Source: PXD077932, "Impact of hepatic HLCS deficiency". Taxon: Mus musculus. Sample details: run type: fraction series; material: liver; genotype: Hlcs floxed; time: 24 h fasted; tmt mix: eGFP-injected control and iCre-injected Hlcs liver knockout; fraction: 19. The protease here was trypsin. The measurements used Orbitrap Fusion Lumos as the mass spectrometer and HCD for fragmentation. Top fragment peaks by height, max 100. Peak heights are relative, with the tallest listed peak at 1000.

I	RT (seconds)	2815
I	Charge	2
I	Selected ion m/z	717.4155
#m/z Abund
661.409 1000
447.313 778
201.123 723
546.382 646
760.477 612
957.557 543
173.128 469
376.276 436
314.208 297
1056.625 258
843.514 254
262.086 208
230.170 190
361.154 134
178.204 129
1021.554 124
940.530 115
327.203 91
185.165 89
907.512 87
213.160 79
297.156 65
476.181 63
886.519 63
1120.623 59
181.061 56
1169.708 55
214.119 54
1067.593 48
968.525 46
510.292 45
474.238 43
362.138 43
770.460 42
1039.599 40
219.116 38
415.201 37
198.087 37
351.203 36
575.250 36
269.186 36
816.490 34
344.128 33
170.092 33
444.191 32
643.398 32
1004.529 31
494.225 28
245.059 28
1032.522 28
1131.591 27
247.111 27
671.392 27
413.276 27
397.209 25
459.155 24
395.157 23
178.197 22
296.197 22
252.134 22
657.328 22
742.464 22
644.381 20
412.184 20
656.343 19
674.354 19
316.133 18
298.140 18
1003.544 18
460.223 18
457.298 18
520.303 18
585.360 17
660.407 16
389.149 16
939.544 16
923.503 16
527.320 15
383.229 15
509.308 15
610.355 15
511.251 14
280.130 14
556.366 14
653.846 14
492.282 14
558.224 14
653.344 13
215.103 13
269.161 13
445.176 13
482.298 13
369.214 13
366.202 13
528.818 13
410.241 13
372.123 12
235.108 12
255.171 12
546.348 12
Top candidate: TVIVNM(+15.99)VDVAK(+229.16) - almost certain, 99%
Molecular formula: C60[13C]4H113N14[15N]O19S; Calculated mass: 1432.8162 Da; Organism: Mus musculus; Neutral mass: 1432.816 Da
What each peak is: y1 376.276; y2 447.313; y3 546.382; y4 661.409; y5 760.477; y6 907.512; y7 1021.554; y8 1120.623; b2 201.123; b3 314.208; b4 413.276; b5 527.320; b6 674.354; y4-H2O 643.398; y4-NH3 644.381; y5-H2O 742.464; y6-CH4SO 843.514; y7-CH4SO 957.557; y7-H2O 1003.544; y7-NH3 1004.529; y8-CH4SO 1056.625; y9-CH4SO 1169.708; b3-H2O 296.197; b5-H2O 509.308; b5-NH3 510.292; b6-CH4SO 610.355; b6-H2O 656.343; b6-NH3 657.328; a2 173.128; internal VI-CO 185.165; internal VI 213.160; internal VN 214.119; internal VD 215.103; internal M(+15.99)V-CO 219.116; internal M(+15.99)V 247.111; internal NM(+15.99) 262.086; internal IVN 327.203; internal VNM(+15.99) 361.154; internal M(+15.99)VD 362.138; internal VNM(+15.99)V 460.223; internal IVNM(+15.99) 474.238; internal NM(+15.99)VD 476.181; cleaved tag 230.170